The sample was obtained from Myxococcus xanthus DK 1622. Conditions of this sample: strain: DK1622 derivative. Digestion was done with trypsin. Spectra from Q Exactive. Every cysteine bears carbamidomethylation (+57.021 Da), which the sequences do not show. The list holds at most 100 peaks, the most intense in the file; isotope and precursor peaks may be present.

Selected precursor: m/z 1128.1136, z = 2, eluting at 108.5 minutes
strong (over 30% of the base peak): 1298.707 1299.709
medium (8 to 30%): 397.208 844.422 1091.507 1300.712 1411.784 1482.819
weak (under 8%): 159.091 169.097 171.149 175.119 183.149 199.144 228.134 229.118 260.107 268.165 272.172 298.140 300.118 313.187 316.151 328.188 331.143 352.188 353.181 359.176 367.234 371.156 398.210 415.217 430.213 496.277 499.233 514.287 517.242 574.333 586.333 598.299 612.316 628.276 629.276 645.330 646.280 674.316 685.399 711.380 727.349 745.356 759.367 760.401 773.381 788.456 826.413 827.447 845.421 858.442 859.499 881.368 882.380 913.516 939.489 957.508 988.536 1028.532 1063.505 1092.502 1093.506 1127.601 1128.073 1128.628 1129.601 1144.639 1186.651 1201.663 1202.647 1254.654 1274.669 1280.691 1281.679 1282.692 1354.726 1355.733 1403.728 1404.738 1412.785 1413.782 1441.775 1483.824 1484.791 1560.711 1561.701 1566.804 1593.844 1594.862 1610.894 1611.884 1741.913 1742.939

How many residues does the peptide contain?
The peptide has 22 residues.

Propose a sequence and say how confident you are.
VVESVMQAIPGGVEATLANTLR 90%

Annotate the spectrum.
171.15 = a2, 175.12 = y1, 199.14 = b2, 229.12 = internal-VE, 260.11 = internal-MQ, 268.17 = internal-IPG, 298.14 = internal-VES-H2O, 313.19 = internal-QAI, 316.15 = internal-VES, 328.19 = b3, 331.14 = internal-MQA, 359.18 = internal-VMQ, 397.21 = b4-H2O, 398.21 = b4-H2O 13C, 415.22 = b4, 430.21 = internal-VMQA, 496.28 = b5-H2O, 514.29 = b5, 574.33 = y5, 645.33 = b6, 773.38 = b7, 788.46 = y7, 826.41 = b8-H2O, 844.42 = b8, 845.42 = b8 13C, 859.50 = y8, 939.49 = b9-H2O, 957.51 = b9, 988.54 = y9, 1144.64 = y11, 1201.66 = y12, 1280.69 = y13-H2O, 1281.68 = y13-NH3, 1282.69 = y13-NH3 13C, 1298.71 = y13, 1299.71 = y13 13C, 1300.71 = y13 13C2, 1411.78 = y14, 1412.79 = y14 13C, 1413.78 = y14 13C2, 1482.82 = y15, 1483.82 = y15 13C, 1593.84 = y16-NH3, 1610.89 = y16, 1611.88 = y16 13C, 1741.91 = y17

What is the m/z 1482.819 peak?
m/z 1482.819 corresponds to y15, i.e. the last 15 residues (AIPGGVEATLANTLR), charge 1+.

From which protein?
ATP synthase subunit delta (atpH, Q1CWT4), residues 61 to 82.

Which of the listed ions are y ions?
y1, y5, y7, y8, y9, y11, y12, y13, y14, y15, y16 and y17.